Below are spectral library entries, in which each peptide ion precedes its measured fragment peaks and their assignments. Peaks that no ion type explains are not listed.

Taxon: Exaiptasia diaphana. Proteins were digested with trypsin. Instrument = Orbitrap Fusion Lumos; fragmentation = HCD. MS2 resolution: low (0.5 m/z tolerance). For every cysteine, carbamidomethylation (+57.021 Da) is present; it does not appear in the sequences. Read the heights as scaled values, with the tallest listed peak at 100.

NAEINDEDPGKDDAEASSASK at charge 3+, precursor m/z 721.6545
-----
peak 129.1 16 "y1-H2O"
peak 147.1 11 "y1"
peak 158.0 13 "a2 or b3++"
peak 186.0 19 "b2"
peak 234.1 17 "y2"
peak 305.1 10 "y3"
peak 315.1 13 "b3"
peak 392.2 18 "y4"
peak 622.8 7 "y13-H2O++"
peak 657.3 100 "b6"
peak 658.2 38 "b6 isotope"
peak 662.2 10 "y7-NH3"
peak 680.4 7 "y14-H2O++"
peak 689.4 47 "y14++"
peak 811.2 7 "y16++"
peak 868.4 16 "y17++"
peak 925.0 16 "y18++"
peak 989.5 15 "y19++"
peak 1262.4 8 "y13"
-----
Match probability: 0.90

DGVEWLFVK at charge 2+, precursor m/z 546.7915
-----
peak 120.0 34 "imm(F)"
peak 129.1 32 "y1-H2O"
peak 147.1 32 "y1"
peak 159.0 20 "imm(W)"
peak 173.0 25 "b2"
peak 229.1 19 "y2-NH3"
peak 244.1 32 "a3"
peak 246.1 23 "y2"
peak 272.1 38 "b3"
peak 376.2 11 "y3-NH3"
peak 383.0 17 "b4-H2O"
peak 393.2 37 "y3"
peak 394.1 14 "y3 isotope"
peak 411.1 17 "y6++"
peak 506.3 26 "y4"
peak 692.3 49 "y5"
peak 693.3 26 "y5 isotope"
peak 821.3 100 "y6"
peak 822.3 53 "y6 isotope"
-----
Match probability: 0.99

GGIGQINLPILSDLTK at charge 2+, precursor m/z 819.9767
-----
peak 147.1 14 "y1"
peak 200.1 18 "a3"
peak 228.1 25 "b3"
peak 248.1 11 "y2"
peak 285.1 15 "b4"
peak 361.1 12 "y3"
peak 385.2 11 "a5"
peak 396.2 17 "b5-NH3"
peak 413.2 14 "b5"
peak 476.2 14 "y4"
peak 498.3 12 "a6"
peak 508.2 10 "b6-H2O"
peak 509.2 13 "b6-NH3"
peak 526.2 26 "b6"
peak 527.3 9 "b6 isotope"
peak 563.3 22 "y5"
peak 622.2 16 "b7-H2O"
peak 676.3 21 "y6"
peak 753.3 10 "b8"
peak 886.4 100 "y8"
peak 887.4 49 "y8 isotope"
peak 999.5 25 "y9"
peak 1000.5 20 "y9 isotope"
peak 1113.5 47 "y10"
peak 1114.5 33 "y10 isotope"
peak 1226.6 17 "y11"
peak 1227.5 16 "y11 isotope"
-----
Match probability: 0.99

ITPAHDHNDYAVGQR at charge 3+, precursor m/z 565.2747
-----
peak 136.0 29 "imm(Y)"
peak 175.0 19 "y1"
peak 187.1 40 "a2"
peak 215.1 20 "b2"
peak 360.1 21 "y3"
peak 459.2 29 "y4"
peak 494.1 32 "y13+++"
peak 501.4 27 "b9++"
peak 513.2 22 "y5-NH3"
peak 530.2 40 "y5 or y9++"
peak 656.3 35 "y11++"
peak 691.7 17 "y12++"
peak 693.3 23 "y6"
peak 740.3 100 "y13++"
-----
Match probability: 0.99